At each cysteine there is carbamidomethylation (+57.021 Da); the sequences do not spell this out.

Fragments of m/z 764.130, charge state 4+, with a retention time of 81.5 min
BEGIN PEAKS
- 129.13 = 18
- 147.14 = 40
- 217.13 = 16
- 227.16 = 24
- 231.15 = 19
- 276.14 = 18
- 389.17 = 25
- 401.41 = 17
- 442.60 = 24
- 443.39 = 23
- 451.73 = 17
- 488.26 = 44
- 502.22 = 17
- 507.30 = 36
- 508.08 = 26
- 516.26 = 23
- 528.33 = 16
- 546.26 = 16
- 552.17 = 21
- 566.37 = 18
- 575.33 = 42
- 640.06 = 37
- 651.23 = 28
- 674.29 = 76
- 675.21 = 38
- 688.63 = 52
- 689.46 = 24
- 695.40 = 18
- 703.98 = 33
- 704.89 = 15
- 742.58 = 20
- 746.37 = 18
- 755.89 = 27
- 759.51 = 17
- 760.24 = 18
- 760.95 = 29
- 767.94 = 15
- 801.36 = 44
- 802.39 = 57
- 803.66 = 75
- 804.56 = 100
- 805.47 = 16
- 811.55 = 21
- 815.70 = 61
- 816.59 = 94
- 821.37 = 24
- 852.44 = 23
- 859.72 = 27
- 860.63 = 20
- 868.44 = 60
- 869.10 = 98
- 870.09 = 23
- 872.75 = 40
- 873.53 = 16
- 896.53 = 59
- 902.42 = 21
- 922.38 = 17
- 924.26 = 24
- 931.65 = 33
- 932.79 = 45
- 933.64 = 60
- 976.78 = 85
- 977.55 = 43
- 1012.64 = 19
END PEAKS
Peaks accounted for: b2 at 276.14, b3 at 389.17, b7^2+ at 401.41, b8^2+ at 451.73, b4 at 488.26, b9^2+ at 516.26, y10^2+ at 566.37, b5 at 575.33, y6 at 674.29, y6 isotope at 675.21, y12^2+ at 703.98, b14^2+ at 767.94, b7 at 801.36, y7 at 802.39, y14^2+ at 803.66, y15^2+ at 868.44, b8 at 902.42, y16^2+ at 932.79, y17^2+ at 976.78
Match: M[+15.9949]KLVSPETEASEESLQFSLEKPTTAER, 99%
PTMs: oxidation on M1
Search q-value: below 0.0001

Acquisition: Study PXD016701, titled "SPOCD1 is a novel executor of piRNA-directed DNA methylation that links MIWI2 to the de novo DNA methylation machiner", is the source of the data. Derived from Mus musculus. The study asks how the piRNA-guided protein MIWI2 directs de novo DNA methylation of young transposable elements in male foetal germ cells. Anti-HA affinity purifications from foetal testes of mice carrying HA-tagged SPOCD1 were compared with the same purification from wild-type testes to find SPOCD1-associated proteins, with lysates treated with benzonase. The sample: material: foetal testis; time: embryonic day 16.5; genotype: wild type; treatment: benzonase; extract: anti-HA immunoprecipitation. Proteolytic enzyme: trypsin. Which instrument and fragmentation? Orbitrap Fusion Lumos and HCD. Fragments were measured at unit resolution, so match them within 0.5 m/z.